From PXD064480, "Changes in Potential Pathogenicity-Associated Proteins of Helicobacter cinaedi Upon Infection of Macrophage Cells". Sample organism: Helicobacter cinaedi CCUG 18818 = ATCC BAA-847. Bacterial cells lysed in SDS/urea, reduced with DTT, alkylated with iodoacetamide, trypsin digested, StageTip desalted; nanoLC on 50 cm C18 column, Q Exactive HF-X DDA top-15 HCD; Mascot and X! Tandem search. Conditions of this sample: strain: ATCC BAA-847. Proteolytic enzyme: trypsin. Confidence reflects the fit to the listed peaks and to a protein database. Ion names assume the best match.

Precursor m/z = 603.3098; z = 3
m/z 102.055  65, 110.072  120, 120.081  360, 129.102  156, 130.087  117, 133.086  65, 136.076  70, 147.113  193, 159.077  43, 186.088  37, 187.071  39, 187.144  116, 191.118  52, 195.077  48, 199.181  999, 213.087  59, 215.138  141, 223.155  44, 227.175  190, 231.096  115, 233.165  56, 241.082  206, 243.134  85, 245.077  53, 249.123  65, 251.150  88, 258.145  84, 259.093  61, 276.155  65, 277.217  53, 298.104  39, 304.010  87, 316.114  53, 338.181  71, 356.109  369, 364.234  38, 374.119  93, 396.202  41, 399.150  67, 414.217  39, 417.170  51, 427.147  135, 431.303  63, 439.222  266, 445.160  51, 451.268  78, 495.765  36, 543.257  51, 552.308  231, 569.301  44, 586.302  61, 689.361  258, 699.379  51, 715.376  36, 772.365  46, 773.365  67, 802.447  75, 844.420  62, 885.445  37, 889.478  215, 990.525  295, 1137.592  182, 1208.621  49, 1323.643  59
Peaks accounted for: y1 = 147.11, y2 = 276.16, y3 = 439.22, y4 = 552.31, y5 = 689.36, y6 = 802.45, y7 = 889.48, y8 = 990.53, y8²⁺ = 495.77, y9 = 1137.59, y9²⁺ = 569.30, y10 = 1208.62, b2 = 227.18, y1-H2O = 129.10, y1-NH3 = 130.09, y2-H2O = 258.15, a2 = 199.18, internal-DA-CO = 159.08, internal-DA = 187.07, internal-IE-CO = 215.14, internal-IH-CO = 223.16, internal-EE-CO = 231.10, internal-EE-H2O = 241.08, internal-IE = 243.13, internal-ED = 245.08, internal-FT = 249.12, internal-IH = 251.15, internal-EE = 259.09, internal-EDA-H2O = 298.10, internal-EDA = 316.11, internal-SIH = 338.18, internal-EED-H2O = 356.11, internal-IHI = 364.23, internal-EED = 374.12, internal-HIY = 414.22, internal-SIHI = 451.27, internal-HIYE = 543.26, E immonium = 102.06, H immonium = 110.07, F immonium = 120.08, Y immonium = 136.08
Candidate: LIEEDAFTSIHIYEK - 99%
Mods: none; Elemental formula: C83H126N18O27; Calculated mass: 1806.9040 Da; Precursor error: +2.0 ppm; Intensity explained: 81%; Cleavages seen: 11 of 14; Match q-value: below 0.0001; Protein match: Multifunctional fusion protein (rpoB, A0ABN0B7Z4); Protein positions: 833-847; Order not fixed by the main ion series: E3-D5